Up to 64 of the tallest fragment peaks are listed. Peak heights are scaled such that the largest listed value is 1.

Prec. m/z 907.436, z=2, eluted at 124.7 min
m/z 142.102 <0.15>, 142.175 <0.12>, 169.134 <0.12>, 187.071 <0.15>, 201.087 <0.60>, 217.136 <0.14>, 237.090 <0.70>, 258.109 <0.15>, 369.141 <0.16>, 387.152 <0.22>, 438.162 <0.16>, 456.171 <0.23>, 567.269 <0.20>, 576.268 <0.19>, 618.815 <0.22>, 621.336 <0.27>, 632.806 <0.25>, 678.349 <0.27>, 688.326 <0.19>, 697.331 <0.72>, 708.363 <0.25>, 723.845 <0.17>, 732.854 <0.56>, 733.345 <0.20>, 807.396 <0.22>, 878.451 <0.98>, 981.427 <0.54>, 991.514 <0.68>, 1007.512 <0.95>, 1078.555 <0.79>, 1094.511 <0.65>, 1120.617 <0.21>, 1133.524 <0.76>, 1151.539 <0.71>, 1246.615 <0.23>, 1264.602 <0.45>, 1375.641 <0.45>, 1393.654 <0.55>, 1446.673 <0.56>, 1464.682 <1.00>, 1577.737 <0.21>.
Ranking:
- EGAESLEQHLGLEALMS, confident
Modifications: none; Molecular formula: C76H124N20O29S; Matched intensity: 64%; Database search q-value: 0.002; Organism: Homo sapiens; Specificity: one end was not made by the enzyme
Fragment annotation:
187.07  b2
201.09  int AE
237.09  y2
258.11  b3
369.14  b4-H2O
387.15  b4
456.17  b5-H2O
567.27  b11-H2O²⁺
576.27  b11²⁺
632.81  b12²⁺
688.33  b13-H2O²⁺
697.33  b13²⁺
723.85  b14-H2O²⁺
732.85  b14²⁺
981.43  b9
1094.51  b10
1133.52  b11-H2O
1151.54  b11
1246.62  b12-H2O
1264.60  b12
1375.64  b13-H2O
1393.65  b13
1446.67  b14-H2O
1464.68  b14

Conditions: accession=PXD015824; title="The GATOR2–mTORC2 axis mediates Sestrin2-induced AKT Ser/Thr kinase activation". In terms of species, the sample is from Homo sapiens. Conditions of this sample: strain: HepG2; material: cell lysate; extract: anti-Flag pull-down; time: 24 h after adenovirus. Digest: trypsin. Spectra were recorded on Orbitrap Fusion using HCD fragmentation.